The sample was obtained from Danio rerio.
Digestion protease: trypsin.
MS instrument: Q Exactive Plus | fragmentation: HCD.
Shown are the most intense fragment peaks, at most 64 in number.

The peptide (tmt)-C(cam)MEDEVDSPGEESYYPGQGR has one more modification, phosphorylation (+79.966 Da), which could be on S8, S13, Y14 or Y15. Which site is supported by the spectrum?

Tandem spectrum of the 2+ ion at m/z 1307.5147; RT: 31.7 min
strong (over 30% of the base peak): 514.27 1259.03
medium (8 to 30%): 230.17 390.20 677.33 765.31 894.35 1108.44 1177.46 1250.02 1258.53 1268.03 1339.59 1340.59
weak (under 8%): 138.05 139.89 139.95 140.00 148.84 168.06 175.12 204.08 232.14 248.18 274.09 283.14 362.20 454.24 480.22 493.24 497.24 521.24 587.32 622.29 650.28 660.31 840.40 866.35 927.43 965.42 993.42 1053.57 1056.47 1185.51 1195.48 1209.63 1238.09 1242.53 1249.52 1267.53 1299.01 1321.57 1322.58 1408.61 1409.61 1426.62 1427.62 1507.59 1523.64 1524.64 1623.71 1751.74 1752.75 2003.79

Localized to S8: (tmt)-C(cam)MEDEVDS(ph)PGEESYYPGQGR. Ion(s) y8 at 927.43, y9 at 1056.47 and y12 at 1339.59: match for S8, no match for S13. Putting the modification on S8 matches y8 at 927.43, y9 at 1056.47 and y12 at 1339.59; putting it on Y14 does not. Looking at y6 at 677.33, y8 at 927.43 and y12 at 1339.59, the match is with S8, not with Y15.

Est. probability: 99%
Marked peaks: [(175.12, "y1"), (232.14, "y2"), (362.20, "a1"), (390.20, "b1"), (493.24, "a2"), (497.24, "y5-NH3"), (514.27, "y5"), (521.24, "b2"), (622.29, "a3"), (650.28, "b3"), (660.31, "y6-NH3"), (677.33, "y6"), (765.31, "b4"), (840.40, "y7"), (866.35, "a5"), (894.35, "b5"), (927.43, "y8"), (965.42, "a6"), (993.42, "b6"), (1056.47, "y9"), (1108.44, "b7"), (1177.46, "b8-H3PO4"), (1185.51, "y10"), (1242.53, "y11"), (1258.53, "precursor-H3PO4^2"), (1321.57, "y12-H2O"), (1322.58, "y12-H2O iso1"), (1339.59, "y12"), (1340.59, "y12 iso1"), (1408.61, "y13-H3PO4"), (1409.61, "y13-H3PO4 iso1"), (1523.64, "y14-H3PO4"), (1524.64, "y14-H3PO4 iso1"), (1751.74, "y16-H3PO4"), (1752.75, "y16-H3PO4 iso1")]